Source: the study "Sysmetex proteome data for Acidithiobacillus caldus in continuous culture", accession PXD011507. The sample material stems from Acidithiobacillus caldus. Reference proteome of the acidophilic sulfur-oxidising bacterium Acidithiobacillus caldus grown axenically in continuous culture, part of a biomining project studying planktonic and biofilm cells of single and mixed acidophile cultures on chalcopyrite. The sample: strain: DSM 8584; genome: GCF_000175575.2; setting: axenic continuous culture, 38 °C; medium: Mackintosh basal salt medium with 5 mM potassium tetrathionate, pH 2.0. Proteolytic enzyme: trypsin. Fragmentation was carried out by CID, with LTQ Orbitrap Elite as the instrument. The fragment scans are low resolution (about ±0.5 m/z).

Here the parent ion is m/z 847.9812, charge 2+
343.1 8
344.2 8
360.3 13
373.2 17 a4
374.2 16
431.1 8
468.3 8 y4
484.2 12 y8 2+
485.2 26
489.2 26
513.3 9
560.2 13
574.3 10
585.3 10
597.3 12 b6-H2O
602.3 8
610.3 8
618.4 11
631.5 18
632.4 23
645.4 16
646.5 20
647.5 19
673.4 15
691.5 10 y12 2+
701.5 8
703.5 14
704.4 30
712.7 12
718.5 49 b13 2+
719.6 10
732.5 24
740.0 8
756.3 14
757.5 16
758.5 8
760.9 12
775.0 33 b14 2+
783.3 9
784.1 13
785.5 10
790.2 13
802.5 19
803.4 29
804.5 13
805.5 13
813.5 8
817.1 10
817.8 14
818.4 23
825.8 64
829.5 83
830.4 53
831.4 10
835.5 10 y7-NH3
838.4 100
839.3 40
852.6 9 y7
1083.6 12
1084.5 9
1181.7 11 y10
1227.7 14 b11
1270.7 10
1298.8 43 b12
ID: ALESITLDREVAHLK, very strong
Chemical formula: C74H127N21O24; Calculated mass: 1693.9363 Da; Backbone bonds with an ion: 8 of 14; Measured neutral mass: 1693.948 Da; Order not fixed by the main ion series: A1-E3, S4-I5, T6-L7, R9-V11